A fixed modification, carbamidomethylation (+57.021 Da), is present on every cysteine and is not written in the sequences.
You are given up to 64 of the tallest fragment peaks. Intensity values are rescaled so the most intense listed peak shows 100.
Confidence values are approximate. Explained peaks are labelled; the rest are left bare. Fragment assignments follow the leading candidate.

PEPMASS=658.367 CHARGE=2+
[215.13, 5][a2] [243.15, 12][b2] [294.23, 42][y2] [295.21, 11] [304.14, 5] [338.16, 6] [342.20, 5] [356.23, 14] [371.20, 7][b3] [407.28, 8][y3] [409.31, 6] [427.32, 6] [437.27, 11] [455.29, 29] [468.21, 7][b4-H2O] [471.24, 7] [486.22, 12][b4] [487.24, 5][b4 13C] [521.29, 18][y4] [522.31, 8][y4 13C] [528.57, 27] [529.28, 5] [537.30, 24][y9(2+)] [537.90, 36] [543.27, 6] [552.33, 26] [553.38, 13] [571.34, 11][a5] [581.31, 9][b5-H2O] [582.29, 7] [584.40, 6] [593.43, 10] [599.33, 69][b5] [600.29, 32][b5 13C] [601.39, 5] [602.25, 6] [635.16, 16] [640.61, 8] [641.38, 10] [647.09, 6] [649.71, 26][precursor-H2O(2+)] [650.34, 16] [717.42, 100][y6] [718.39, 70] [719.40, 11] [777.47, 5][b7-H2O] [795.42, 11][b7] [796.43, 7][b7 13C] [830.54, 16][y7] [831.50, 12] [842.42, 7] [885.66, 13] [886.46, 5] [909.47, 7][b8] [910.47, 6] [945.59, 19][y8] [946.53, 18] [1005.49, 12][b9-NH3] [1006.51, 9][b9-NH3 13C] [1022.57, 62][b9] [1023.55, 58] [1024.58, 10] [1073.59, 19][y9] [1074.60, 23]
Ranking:
1. LEQDLPVNIKF (secure, 99%)
PTMs: none
Formula: C61H98N14O18
Calculated mass: 1314.7184 Da
Bond coverage: 7 of 10
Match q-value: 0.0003
From protein: Beta-Ala-His dipeptidase (CNDP1, Q96KN2)
Taxon: Homo sapiens
Neutral mass: 1314.719 Da
Cleavage: one end was not made by the enzyme

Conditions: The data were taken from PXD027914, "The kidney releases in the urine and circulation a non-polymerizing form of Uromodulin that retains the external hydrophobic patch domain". This sample is of Homo sapiens origin. Sample details: method: Orbitrap Fusion Lumos, chymotrypsin digest, CID. Proteolysis: chymotrypsin. Acquired with CID fragmentation. Fragments were measured at unit resolution, so match them within 0.5 m/z.